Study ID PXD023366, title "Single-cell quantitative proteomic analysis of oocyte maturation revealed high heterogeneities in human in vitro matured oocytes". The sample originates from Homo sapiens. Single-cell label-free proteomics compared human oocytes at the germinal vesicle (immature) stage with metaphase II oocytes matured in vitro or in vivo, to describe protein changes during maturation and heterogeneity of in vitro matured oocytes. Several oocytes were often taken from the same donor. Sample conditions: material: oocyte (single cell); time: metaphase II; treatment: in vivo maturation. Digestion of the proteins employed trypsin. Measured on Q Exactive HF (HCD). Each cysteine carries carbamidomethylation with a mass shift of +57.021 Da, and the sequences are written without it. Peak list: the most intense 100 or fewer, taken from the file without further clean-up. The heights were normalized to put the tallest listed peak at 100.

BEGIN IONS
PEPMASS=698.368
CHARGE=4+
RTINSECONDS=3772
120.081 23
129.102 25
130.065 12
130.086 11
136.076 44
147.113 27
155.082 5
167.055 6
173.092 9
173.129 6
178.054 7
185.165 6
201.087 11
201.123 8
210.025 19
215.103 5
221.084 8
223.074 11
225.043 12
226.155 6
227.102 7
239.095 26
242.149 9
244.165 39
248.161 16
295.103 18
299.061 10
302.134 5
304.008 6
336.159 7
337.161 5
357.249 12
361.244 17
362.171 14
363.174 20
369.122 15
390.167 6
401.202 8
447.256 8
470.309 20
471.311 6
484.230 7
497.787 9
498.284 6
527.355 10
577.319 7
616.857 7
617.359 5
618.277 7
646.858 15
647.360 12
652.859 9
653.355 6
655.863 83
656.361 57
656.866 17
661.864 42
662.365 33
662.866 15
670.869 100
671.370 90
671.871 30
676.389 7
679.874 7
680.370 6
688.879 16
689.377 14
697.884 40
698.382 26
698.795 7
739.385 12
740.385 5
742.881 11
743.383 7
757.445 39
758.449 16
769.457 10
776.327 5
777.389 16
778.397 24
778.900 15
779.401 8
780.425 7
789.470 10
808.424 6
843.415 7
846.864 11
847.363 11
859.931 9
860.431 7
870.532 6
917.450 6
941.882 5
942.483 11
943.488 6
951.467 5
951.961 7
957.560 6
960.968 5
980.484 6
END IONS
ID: IQFHNVKPEYLDAYNSLTEAVLPK via the M+1 peak, probability 0.80 / IQFHNVKPEYLDAYN(deam)SLTEAVLPK, probability 0.10
The 1 Da shift has two readings: isotope or deamidation.
Annotated peaks, assuming the first: 147.113 y1+; 244.165 y2+; 357.249 y3+; 527.355 y5+; 757.445 y7+; 870.532 y8+; 957.560 y9+; 242.149 b2+; 739.385 b6+; 742.881 b12++; 778.397 b13++; 859.931 b14++; 129.102 y1-H2O+; 130.086 y1-NH3+; 226.155 y2-H2O+; 951.467 b16-H2O++; 302.134 int. TEA; 390.167 int. PEY; 401.202 int. TEAV; 618.277 int. PEYLD; 120.081 Imm-F; 136.076 Imm-Y; 740.385 b6+ 13C; 743.383 b12++ 13C; 758.449 y7+ 13C; 778.900 b13++ 13C; 779.401 b13++ 13C2; 860.431 b14++ 13C; 951.961 b16-H2O++ 13C